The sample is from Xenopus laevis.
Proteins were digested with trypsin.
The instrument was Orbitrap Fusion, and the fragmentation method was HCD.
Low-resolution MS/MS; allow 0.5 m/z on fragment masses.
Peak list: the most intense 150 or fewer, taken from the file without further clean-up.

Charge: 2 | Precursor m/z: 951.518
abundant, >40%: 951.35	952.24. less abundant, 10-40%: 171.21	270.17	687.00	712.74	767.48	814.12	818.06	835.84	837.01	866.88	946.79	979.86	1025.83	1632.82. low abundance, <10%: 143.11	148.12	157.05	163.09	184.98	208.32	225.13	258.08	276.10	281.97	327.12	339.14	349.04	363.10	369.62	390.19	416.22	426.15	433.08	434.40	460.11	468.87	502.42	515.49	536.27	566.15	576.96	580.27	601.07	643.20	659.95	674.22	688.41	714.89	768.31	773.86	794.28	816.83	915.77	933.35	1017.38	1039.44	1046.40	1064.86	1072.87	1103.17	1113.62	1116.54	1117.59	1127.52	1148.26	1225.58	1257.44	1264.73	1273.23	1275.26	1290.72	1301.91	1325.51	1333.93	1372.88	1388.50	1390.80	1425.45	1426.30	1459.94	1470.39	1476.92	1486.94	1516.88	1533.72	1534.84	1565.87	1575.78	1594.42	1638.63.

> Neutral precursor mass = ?
The value is 1901.021 Da, the product of (m/z − 1.00728) and 2.

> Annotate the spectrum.
143.11 [a(2)] | 171.21 [b(2)] | 258.08 [y(2)-NH3] | 270.17 [b(3)] | 416.22 [y(4)-NH3] | 426.15 [b(5)] | 433.08 [y(4)] | 767.48 [y(15)^2] | 816.83 [y(16)^2] | 866.88 [y(17)^2] | 1017.38 [y(9)] | 1116.54 [y(10)] | 1117.59 [y(10) isotope] | 1476.92 [y(14)] | 1533.72 [y(15)] | 1534.84 [y(15) isotope] | 1632.82 [y(16)]

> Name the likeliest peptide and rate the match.
AVVVGGSTDVKVTQQTGQK
How sure: almost certain, 99%